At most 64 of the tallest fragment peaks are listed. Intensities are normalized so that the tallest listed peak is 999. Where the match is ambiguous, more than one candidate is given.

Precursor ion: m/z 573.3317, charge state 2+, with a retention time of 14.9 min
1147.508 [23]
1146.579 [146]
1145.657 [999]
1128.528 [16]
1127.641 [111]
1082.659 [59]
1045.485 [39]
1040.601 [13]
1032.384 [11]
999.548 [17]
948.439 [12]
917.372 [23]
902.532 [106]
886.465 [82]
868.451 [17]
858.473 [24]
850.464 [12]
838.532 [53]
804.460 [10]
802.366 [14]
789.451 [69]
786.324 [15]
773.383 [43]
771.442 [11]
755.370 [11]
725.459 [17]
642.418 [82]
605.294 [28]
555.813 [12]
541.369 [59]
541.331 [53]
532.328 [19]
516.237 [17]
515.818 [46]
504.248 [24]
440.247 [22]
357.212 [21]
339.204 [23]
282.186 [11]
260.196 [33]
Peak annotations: 260.196 is y2, 339.204 is b3-H2O, 357.212 is b3, 440.247 is b4-CH4SO, 504.248 is b4, 515.818 is y9++, 541.331 is precursor-CH4SO++, 541.369 is y5, 605.294 is b5, 642.418 is y6, 755.370 is b7-H2O, 771.442 is y7-H2O, 773.383 is b7, 789.451 is y7, 838.532 is y8-CH4SO, 858.473 is a8, 868.451 is b8-H2O, 886.465 is b8, 902.532 is y8, 999.548 is b9, 1145.657 is precursor
Best match: DKLM[+15.9949]TPALLK, 0.99
Modifications: oxidation on M4
Matched intensity: 76%
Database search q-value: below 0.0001
Taxon: Akkermansia muciniphila
Precursor neutral mass: 1144.649 Da
Stretches of unproven order: P6-A7

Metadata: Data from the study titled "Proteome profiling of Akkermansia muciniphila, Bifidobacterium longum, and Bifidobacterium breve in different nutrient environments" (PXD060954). Species: Akkermansia muciniphila ATCC BAA-835. Recorded for this sample: strain: ATCC BAA-835; treatment: monoculture; medium: BHI base medium; material: cell pellet; time: 24 h. Peptides were produced with trypsin as the protease. What were the spectra measured on? timsTOF Pro.